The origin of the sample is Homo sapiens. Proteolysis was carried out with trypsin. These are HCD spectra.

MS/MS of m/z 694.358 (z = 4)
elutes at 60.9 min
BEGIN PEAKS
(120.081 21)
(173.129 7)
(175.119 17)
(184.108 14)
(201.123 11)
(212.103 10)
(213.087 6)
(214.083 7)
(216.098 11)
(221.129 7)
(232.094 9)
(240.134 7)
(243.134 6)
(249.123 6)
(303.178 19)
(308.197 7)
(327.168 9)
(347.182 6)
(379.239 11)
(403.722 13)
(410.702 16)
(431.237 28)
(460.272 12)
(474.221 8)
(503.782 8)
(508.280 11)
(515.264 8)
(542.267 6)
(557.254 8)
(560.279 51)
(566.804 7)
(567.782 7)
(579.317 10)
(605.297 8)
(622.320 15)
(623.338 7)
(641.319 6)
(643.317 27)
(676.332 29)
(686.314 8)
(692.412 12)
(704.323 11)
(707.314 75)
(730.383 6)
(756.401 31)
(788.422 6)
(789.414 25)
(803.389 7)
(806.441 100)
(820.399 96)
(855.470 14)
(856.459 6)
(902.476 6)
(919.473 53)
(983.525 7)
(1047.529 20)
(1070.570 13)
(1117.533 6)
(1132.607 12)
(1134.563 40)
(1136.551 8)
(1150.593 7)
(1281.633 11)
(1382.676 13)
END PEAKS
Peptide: NPPLAEALLSGSLETFSQVLM(+15.99)EQQR, 0.99
Modified residues: oxidation on M21; Molecular formula: C120H196N32O41S; Theoretical neutral mass: 2773.3956 Da; Explained intensity: 82%; Bond coverage: 14 of 24; Precursor neutral mass: 2773.403 Da
Assigned peaks: y1 (175.119) | y2 (303.178) | y3 (431.237) | y4 (560.279) | y5 (707.314) | y6 (820.399) | y6++ (410.702) | y7 (919.473) | y8 (1047.529) | y9 (1134.563) | y9++ (567.782) | y10 (1281.633) | y10++ (641.319) | y11 (1382.676) | b2 (212.103) | b6 (622.320) | b8 (806.441) | y4-H2O (542.267) | y5-CH4SO (643.317) | y6-CH4SO (756.401) | y7-CH4SO (855.470) | y8-CH4SO (983.525) | y8-H2O++ (515.264) | y9-NH3 (1117.533) | b6-NH3 (605.297) | b7-NH3 (676.332) | b8-NH3 (789.414) | b12-H2O (1132.607) | a2 (184.108) | internal-LS-CO (173.129) | internal-LS (201.123) | internal-SGS-H2O (214.083) | internal-SQ (216.098) | internal-TF-CO (221.129) | internal-SGS (232.094) | internal-LE (243.134) | internal-TF (249.123) | internal-PPL (308.197) | internal-PPLAE (508.280) | internal-PPLAEA (579.317) | imm(F) (120.081)